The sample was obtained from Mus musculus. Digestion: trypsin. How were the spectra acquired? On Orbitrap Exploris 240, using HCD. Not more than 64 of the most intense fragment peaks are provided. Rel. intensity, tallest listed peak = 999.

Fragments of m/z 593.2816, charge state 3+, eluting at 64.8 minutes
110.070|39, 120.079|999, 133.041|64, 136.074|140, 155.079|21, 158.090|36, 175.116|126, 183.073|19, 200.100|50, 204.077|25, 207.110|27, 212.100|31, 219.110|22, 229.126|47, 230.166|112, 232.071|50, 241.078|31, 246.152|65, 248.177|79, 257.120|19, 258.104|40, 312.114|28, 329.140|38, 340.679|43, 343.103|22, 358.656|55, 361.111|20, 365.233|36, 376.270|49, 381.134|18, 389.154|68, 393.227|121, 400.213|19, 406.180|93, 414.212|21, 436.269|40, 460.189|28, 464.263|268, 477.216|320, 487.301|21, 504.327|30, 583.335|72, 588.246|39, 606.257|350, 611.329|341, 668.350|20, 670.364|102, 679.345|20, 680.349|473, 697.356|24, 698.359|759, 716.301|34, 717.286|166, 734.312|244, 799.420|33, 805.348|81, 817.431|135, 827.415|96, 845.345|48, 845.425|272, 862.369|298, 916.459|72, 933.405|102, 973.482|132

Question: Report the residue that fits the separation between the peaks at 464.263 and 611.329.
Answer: The residue matching the gap of 147.066 is phenylalanine (F), residue mass 147.068.

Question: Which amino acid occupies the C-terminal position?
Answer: That is arginine (R).

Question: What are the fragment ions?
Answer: 175.116 (y1) | 246.152 (y2) | 406.180 (y3) | 477.216 (y4) | 606.257 (y5) | 734.312 (y6) | 805.348 (y7) | 862.369 (y8) | 933.405 (y9) | 393.227 (b1) | 464.263 (b2) | 611.329 (b3) | 698.359 (b4) | 845.425 (b5) | 916.459 (b6) | 973.482 (b7) | 158.090 (y1-NH3) | 229.126 (y2-NH3) | 389.154 (y3-NH3) | 460.189 (y4-NH3) | 588.246 (y5-H2O) | 716.301 (y6-H2O) | 717.286 (y6-NH3) | 358.656 (y6-H2O++) | 845.345 (y8-NH3) | 680.349 (b4-H2O) | 827.415 (b5-H2O) | 365.233 (a1) | 436.269 (a2) | 583.335 (a3) | 670.364 (a4) | 817.431 (a5) | 200.100 (internal AQ) | 204.077 (internal AC(cam)-CO) | 219.110 (internal AF) | 232.071 (internal AC(cam)) | 257.120 (internal GAQ) | 258.104 (internal QE) | 329.140 (internal AQE) | 343.103 (internal EAC(cam)-H2O) | 361.111 (internal EAC(cam)) | 120.079 (imm F) | 133.041 (imm C(cam)) | 136.074 (imm Y) | 230.166 (whole tag)

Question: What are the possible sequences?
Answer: (tmt)-YAFSFAGAQEAC(cam)AR
Estimated confidence: almost certain
Next best: none found

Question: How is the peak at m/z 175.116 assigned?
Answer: That's y1 at m/z 175.116, in other words the last residue (R), charge 1+.